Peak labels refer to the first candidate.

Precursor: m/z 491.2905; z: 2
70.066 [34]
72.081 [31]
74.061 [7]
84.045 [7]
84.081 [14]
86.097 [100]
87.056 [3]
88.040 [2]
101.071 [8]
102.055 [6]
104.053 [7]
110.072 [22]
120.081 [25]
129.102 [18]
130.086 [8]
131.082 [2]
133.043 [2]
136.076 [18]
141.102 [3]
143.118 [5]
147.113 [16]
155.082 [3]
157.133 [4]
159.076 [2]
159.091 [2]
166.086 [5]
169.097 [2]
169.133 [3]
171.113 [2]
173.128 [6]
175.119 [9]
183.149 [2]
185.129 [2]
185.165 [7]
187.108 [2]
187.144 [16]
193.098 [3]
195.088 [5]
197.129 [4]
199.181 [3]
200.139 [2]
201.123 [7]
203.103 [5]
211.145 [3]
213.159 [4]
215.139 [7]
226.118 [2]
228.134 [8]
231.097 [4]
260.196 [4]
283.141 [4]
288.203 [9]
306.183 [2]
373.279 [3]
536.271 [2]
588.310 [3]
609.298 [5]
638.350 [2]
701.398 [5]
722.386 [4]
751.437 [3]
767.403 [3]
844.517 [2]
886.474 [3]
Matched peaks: {"147.113": "y1 +K", "260.196": "y2 +L", "373.279": "y3 +L", "844.517": "y8", "195.088": "b2 +HG", "609.298": "b6", "722.386": "b7 +L", "129.102": "y1-H2O", "130.086": "y1-NH3", "72.081": "immonium V", "84.081": "immonium K-NH3", "86.097": "immonium L/I", "88.040": "immonium D", "110.072": "immonium H"}
Shortlist:
* HGSIVDLLK, 99%
Theoretical neutral mass: 980.5655 Da | Error: +1.0 ppm | Matched intensity: 45% | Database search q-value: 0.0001 | From protein: Ankyrin repeat protein 2 (GL50803_0010703, A8BD42) | Observed mass: 980.566 Da | Residues the ladder does not order: S3-D6

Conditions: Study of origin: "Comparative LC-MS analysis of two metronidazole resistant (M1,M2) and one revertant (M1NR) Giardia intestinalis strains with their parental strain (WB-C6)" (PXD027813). The analysed material came from Giardia lamblia ATCC 50803. Conditions of this sample: material: trophozoite cells; medium: TYI-S-33; strain: WB-C6; genotype: parental, metronidazole sensitive. The digesting enzyme was trypsin. Instrument and fragmentation method: Q Exactive Plus, HCD.